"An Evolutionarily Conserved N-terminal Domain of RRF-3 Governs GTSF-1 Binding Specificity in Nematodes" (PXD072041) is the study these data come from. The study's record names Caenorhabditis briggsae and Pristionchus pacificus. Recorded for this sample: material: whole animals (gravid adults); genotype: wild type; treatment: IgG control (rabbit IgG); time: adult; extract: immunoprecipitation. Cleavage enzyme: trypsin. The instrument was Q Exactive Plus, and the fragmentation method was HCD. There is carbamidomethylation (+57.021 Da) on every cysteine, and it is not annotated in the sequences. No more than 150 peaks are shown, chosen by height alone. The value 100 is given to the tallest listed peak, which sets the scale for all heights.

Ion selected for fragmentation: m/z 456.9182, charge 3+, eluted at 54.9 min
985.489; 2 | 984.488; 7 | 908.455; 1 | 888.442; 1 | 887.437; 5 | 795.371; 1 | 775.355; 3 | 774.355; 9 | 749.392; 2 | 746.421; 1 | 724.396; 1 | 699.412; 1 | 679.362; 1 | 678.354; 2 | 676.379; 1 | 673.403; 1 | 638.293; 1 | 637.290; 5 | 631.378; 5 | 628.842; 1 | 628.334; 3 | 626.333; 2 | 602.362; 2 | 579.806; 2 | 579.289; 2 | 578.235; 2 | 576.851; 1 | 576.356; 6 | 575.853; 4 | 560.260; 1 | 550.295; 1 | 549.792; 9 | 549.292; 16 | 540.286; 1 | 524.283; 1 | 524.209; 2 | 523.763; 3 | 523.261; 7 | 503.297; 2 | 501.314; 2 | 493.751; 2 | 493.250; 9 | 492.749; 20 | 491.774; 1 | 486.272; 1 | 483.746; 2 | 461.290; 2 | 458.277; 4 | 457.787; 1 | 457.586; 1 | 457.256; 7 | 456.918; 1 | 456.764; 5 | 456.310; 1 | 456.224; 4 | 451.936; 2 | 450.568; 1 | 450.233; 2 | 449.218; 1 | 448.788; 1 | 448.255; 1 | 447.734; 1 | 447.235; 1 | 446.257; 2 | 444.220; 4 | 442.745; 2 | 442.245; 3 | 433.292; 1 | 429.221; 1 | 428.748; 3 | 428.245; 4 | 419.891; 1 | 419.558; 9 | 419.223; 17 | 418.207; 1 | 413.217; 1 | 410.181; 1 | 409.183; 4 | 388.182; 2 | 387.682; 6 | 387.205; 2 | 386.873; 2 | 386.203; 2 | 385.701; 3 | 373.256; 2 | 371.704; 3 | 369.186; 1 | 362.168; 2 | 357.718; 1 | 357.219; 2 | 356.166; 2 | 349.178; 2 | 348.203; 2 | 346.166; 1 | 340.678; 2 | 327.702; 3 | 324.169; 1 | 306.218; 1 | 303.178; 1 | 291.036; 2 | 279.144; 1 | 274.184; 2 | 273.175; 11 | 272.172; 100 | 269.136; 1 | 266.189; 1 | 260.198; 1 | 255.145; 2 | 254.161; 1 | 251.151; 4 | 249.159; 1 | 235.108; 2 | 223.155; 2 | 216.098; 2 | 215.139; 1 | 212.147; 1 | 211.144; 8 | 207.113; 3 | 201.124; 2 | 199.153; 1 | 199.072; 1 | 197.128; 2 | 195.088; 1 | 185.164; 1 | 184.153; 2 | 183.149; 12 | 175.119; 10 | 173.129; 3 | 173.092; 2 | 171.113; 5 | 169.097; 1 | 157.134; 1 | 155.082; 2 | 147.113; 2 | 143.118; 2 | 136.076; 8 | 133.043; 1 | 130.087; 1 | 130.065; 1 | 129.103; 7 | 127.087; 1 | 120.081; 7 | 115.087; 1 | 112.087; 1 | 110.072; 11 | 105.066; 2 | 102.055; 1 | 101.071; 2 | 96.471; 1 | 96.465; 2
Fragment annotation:
175.12: y1
272.17: y2
486.27: y4
340.68: y6(2+)
795.37: y7
908.46: y8
523.26: y9(2+)
349.18: y9(3+)
579.81: y10(2+)
386.87: y10(3+)
628.33: y11(2+)
419.22: y11(3+)
211.14: b2
461.29: b4
746.42: b7
442.25: b8(2+)
491.77: b9(2+)
549.29: b10(2+)
254.16: y2-H2O
255.15: y2-NH3
369.19: y3-H2O
306.22: b3-H2O
540.29: b10-H2O(2+)
183.15: a2
433.29: a4
456.92: precursor(3+)
195.09: GH internal
223.16: LH-CO internal
251.15: LH internal
348.20: PLH internal
409.18: DGHV internal
449.22: HVDP internal
110.07: imm. H
112.09: imm. R-NH3
184.15: a2 M+1
212.15: b2 M+1
273.18: y2 M+1
387.21: y10(3+) M+1
419.56: y11(3+) M+1
419.89: y11(3+) M+2
442.75: b8(2+) M+1
523.76: y9(2+) M+1
549.79: b10(2+) M+1
550.30: b10(2+) M+2
628.84: y11(2+) M+1
Peptide call: LPLHIDGHVDPR
P(correct): 99%
Other contenders: nothing close
Formula: C61H97N19O17
Error: +1.3 ppm
Explained intensity: 51%
Species: Pristionchus pacificus
Order not shown by the fragments: none